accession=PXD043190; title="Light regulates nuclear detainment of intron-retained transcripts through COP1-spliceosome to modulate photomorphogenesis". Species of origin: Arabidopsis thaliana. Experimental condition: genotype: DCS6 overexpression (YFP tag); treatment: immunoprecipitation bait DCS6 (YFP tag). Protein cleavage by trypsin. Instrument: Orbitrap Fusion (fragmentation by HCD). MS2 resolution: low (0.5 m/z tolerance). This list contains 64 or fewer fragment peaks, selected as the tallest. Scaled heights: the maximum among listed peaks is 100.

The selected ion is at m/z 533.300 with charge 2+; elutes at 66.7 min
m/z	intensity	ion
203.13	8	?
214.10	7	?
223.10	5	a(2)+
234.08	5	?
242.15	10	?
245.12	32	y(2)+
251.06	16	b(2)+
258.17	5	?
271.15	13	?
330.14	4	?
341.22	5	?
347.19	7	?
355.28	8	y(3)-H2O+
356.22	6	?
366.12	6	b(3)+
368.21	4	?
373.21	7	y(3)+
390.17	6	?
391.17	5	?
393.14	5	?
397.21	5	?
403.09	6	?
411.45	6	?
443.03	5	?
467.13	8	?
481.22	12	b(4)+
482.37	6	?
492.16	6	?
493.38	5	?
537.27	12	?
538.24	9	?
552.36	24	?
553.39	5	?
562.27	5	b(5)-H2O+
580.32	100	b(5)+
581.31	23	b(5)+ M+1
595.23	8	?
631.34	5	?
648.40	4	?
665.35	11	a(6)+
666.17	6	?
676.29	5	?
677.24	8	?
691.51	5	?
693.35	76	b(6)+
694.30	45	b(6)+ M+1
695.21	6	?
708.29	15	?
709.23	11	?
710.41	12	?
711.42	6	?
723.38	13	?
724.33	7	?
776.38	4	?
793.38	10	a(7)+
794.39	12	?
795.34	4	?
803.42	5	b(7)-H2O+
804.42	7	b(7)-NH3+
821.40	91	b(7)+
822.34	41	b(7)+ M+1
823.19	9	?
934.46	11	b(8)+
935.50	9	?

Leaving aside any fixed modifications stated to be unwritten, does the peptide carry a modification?
None to report.

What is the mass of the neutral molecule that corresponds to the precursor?
The neutral mass is 1064.585 Da, from (m/z − 1.00728) × 2.

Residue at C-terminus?
L/I (leucine or isoleucine).

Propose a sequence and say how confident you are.
LHDDVLQIL
Confidence: 0.99

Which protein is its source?
(thale cress) hypothetical protein (AT9943_LOCUS4624, A0A7G2E6E4), residues 984 to 992 (other genes whose proteins hold it: 4).

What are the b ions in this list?
b2, b3, b4, b5, b6, b7 and b8.